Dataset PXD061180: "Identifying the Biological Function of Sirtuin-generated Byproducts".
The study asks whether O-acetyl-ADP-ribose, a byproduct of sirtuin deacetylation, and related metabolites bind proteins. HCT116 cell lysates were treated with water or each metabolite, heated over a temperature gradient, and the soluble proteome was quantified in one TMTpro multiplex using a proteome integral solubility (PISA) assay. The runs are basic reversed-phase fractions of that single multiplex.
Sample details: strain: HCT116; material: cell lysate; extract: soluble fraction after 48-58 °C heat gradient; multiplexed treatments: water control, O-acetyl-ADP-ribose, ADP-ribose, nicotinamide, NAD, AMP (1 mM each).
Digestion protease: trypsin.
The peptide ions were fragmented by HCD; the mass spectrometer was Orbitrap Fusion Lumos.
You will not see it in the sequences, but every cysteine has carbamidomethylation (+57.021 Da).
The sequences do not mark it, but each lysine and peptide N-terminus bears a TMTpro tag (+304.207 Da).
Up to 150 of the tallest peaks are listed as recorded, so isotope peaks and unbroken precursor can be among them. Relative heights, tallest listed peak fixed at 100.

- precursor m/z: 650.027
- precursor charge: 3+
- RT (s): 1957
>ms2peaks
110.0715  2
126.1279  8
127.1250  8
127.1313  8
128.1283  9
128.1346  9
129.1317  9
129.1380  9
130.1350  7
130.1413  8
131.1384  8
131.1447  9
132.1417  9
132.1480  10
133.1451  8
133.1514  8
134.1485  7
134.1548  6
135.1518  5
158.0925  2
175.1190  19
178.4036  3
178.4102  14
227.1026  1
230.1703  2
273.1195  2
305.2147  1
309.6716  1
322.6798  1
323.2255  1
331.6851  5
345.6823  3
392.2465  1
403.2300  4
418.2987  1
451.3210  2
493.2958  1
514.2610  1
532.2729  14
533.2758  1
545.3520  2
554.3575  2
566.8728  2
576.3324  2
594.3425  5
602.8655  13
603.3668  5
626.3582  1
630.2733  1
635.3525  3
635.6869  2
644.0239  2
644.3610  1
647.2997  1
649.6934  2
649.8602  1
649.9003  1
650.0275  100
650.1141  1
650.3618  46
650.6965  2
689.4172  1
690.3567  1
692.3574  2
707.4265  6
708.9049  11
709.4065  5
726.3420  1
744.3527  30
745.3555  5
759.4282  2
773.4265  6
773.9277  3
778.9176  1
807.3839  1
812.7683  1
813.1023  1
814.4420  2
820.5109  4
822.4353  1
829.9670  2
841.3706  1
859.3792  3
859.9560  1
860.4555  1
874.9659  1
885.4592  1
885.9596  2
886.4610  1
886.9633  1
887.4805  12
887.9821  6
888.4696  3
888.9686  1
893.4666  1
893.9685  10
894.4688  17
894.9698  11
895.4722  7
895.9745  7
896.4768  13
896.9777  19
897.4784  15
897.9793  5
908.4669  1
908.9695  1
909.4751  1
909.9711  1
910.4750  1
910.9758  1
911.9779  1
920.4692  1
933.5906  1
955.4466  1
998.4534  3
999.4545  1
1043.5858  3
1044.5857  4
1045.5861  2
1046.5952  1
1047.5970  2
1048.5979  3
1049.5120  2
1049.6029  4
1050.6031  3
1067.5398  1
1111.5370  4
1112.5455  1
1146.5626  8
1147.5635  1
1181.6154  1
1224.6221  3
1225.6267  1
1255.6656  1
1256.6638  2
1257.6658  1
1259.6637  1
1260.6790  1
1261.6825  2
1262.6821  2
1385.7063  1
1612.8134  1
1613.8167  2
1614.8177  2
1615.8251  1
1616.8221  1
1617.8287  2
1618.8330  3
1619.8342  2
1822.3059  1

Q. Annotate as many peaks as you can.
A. y1 +R (175.1190); y3 +LD (403.2300); y4 +E (532.2729); y5 +D (647.2997); y6 +P (744.3527); y7 +D (859.3792); y13^2 (778.9176); b1 +S (392.2465); b2 +T (493.2958); b3 +T (594.3425); b4 +I (707.4265); b5 +I (820.5109); b6 +I (933.5906); b7^2 +R (545.3520); b8^2 +D (602.8655); b10^2 +PD (708.9049); b11^2 +E (773.4265); b12^2 +L (829.9670); b13^2 +D (887.4805); y1-17 (158.0925); y2-17 (273.1195); y4-18 (514.2610); y5-17 (630.2733); y6-18 (726.3420); y7-18 (841.3706); y8-17 (998.4534); y9-17 (1111.5370); y10-17 (1224.6221); b3-18 (576.3324); b4-18 (689.4172); prec-18^3 (644.0239); prec^3 (650.0275); cleaved tag (305.2147); tag reporter (126.1279); tag reporter (127.1250); tag reporter (127.1313); tag reporter (128.1283); tag reporter (128.1346); tag reporter (129.1317); tag reporter (129.1380); tag reporter (130.1350); tag reporter (130.1413); tag reporter (131.1384); tag reporter (131.1447); tag reporter (132.1417); tag reporter (132.1480); tag reporter (133.1451); tag reporter (133.1514); tag reporter (134.1485); tag reporter (134.1548); tag reporter (135.1518); y4 iso1 (533.2758); b8^2 iso1 (603.3668); prec-18^3 iso1 (644.3610); prec^3 iso1 (650.3618); prec^3 iso2 (650.6965); b10^2 iso1 (709.4065); y6 iso1 (745.3555); b11^2 iso1 (773.9277); b13^2 iso1 (887.9821); y8-17 iso1 (999.4545); y9-17 iso1 (1112.5455); y10-17 iso1 (1225.6267)

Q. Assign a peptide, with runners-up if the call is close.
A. STTIIIRDPDELDR (confident)